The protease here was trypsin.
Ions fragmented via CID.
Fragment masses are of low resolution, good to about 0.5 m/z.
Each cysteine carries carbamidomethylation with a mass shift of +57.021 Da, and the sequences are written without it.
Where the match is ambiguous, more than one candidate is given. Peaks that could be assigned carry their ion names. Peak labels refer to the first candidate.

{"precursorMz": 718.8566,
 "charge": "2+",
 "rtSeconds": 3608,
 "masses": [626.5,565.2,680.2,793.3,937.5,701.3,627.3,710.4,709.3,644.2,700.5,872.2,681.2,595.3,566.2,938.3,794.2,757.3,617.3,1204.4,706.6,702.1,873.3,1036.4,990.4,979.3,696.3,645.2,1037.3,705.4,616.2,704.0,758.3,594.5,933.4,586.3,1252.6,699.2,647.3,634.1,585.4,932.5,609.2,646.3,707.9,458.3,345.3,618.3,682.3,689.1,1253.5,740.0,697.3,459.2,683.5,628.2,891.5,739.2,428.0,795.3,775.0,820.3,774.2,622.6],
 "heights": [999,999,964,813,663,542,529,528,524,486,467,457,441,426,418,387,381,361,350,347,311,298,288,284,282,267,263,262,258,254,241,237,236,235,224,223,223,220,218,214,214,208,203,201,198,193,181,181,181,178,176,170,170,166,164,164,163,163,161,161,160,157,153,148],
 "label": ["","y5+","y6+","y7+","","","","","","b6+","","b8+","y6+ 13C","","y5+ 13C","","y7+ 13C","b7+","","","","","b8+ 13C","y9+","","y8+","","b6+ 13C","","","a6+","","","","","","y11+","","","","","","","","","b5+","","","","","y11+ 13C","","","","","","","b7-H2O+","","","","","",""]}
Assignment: AISEGWLDPSFSK
Confidence: 99%
Close rivals: -
Modified residues: none
Formula: C66H97N15O21
Theoretical neutral mass: 1435.6983 Da
Precursor error: +0.2 ppm
Cleavages seen: 6 of 12
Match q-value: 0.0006
Precursor neutral mass: 1435.699 Da
Order taken from the database: A1-I2, S3-E4, P9-K13